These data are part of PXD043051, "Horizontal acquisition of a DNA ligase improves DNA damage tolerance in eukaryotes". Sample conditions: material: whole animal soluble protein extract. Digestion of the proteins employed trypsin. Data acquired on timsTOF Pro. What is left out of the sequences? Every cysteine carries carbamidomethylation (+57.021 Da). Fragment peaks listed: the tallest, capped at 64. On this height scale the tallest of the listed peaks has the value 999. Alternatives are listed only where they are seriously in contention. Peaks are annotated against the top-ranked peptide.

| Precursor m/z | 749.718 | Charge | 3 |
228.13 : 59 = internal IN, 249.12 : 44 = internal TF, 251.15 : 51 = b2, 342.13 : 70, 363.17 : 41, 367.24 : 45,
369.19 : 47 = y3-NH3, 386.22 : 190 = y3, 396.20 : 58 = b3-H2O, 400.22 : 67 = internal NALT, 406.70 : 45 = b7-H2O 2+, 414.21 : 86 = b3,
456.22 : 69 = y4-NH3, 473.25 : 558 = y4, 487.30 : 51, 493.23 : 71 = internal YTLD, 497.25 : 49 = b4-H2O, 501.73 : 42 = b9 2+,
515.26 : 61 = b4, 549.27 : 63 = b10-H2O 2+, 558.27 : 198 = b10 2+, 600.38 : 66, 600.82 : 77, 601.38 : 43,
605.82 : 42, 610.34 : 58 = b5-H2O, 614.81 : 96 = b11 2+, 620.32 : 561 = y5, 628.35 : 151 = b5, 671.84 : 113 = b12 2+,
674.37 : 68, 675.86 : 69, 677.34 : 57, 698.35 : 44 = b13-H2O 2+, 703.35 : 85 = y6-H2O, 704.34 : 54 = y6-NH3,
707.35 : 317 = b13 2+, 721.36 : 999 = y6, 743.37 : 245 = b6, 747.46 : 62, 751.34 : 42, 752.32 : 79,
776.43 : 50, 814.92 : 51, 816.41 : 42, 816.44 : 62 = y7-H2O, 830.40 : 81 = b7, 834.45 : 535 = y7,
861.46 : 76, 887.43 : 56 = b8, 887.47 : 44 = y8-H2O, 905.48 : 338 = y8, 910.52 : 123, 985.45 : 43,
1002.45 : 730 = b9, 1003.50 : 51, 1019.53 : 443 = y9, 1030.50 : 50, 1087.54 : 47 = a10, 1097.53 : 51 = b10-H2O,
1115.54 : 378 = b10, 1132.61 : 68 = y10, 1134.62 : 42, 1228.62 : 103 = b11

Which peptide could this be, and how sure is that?
HLYTLDSGDIINALTFSPNR
Estimated probability: 0.99

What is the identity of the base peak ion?
That peak, m/z 721.36, is y6: the last 6 residues (TFSPNR), charge 1+.

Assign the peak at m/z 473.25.
The ion y4 accounts for m/z 473.25: the last 4 residues (SPNR), charge 1+.

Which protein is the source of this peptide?
Small ribosomal subunit protein RACK1 (BJG266_LOCUS23720, A0A816CL93, Adineta steineri), residues 233 to 252.